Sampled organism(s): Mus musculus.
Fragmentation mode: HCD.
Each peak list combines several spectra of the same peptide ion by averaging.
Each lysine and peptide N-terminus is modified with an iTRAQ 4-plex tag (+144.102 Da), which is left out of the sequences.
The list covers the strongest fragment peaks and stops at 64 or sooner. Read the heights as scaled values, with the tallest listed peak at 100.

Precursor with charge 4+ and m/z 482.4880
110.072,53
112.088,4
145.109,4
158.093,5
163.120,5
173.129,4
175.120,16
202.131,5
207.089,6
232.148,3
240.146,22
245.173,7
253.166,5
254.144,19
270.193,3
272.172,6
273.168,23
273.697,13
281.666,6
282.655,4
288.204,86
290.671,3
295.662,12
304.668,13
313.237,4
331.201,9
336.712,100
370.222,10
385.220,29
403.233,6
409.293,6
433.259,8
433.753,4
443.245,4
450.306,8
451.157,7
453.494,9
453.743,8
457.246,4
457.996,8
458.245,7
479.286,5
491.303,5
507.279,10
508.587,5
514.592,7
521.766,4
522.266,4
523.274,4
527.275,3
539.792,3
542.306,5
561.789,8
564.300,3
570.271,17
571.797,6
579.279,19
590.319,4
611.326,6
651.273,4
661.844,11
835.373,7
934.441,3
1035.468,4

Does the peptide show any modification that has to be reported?
Yep: phosphorylation on S7.

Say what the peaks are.
175.12 [y1+]; 288.20 [y2+]; 403.23 [y3+]; 336.71 [y5++]; 527.28 [y8++]; 202.13 [b1+]; 273.17 [b2+]; 370.22 [b3+]; 507.28 [b4+]; 254.14 [b4++]; 304.67 [b5++]; 158.09 [y1-NH3+]; 270.19 [y2-H2O+]; 385.22 [y3-H2O+]; 542.31 [y4-NH3+]; 561.79 [y9-H3PO4++]; 611.33 [y10-H3PO4++]; 661.84 [y11-H3PO4++]; 590.32 [b5-H2O+]; 295.66 [b5-H2O++]; 457.25 [b8-H3PO4++]; 521.77 [b9-H3PO4++]; 579.28 [b10-H3PO4++]; 245.17 [a2+]; 479.29 [a4+]; 458.00 [p-H3PO4++++]; 110.07 [H immonium]; 112.09 [R-NH3 immonium]; 145.11 [tag ion]; 458.25 [p-H3PO4++++ isotope]; 522.27 [b9-H3PO4++ isotope]

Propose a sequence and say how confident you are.
GAPHTVS(+79.97)HEDIRDLR
Reliability: 98%

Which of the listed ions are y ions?
y1, y2, y3, y5 and y8.

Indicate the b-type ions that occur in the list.
b1, b2, b3, b4 and b5.

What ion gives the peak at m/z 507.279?
Identity of m/z 507.279: b4+ - the first 4 residues (GAPH), charge 1+.